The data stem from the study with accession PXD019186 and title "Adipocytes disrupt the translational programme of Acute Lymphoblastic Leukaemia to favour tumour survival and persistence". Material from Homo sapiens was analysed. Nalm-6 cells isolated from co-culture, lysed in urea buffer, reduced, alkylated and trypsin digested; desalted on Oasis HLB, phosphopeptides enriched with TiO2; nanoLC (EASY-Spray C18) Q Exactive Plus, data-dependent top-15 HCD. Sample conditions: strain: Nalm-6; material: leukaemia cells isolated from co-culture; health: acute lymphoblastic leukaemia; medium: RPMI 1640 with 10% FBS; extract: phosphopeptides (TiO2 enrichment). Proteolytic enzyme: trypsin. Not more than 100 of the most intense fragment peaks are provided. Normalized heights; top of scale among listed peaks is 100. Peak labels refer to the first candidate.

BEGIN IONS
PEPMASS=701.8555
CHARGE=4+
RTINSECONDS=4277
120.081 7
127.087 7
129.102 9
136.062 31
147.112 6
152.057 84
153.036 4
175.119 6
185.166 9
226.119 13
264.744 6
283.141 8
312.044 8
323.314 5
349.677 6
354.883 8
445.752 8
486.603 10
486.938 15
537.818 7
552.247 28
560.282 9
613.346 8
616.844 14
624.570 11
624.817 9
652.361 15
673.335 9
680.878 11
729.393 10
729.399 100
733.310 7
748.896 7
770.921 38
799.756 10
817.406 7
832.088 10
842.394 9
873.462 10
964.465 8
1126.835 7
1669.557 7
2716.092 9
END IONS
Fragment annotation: 729.399: y16++; 770.921: y17-H3PO4++; 652.361: y14++; 486.938: y16+++ iso1; 616.844: y13++; 226.119: PGA internal; 680.878: y15++; 486.603: y16+++; 873.462: y9-NH3; 185.166: a2; 445.752: y9++; 283.141: PQG internal; 537.818: y11++; 175.119: y1
Interpretation: VLPQGPPT[+79.9663]PAKT[+79.9663]PGASAALPGRPGGPPR (very likely)
Molecular formula: C118H196N36O39P2
Precursor error: -0.2 ppm
Explained intensity: 43%
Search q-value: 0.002
From protein: Codanin-1 (CDAN1, Q8IWY9)
Species: Homo sapiens
Stretches of unproven order: V1-T12, S16-A17, A18-L19, P20-P27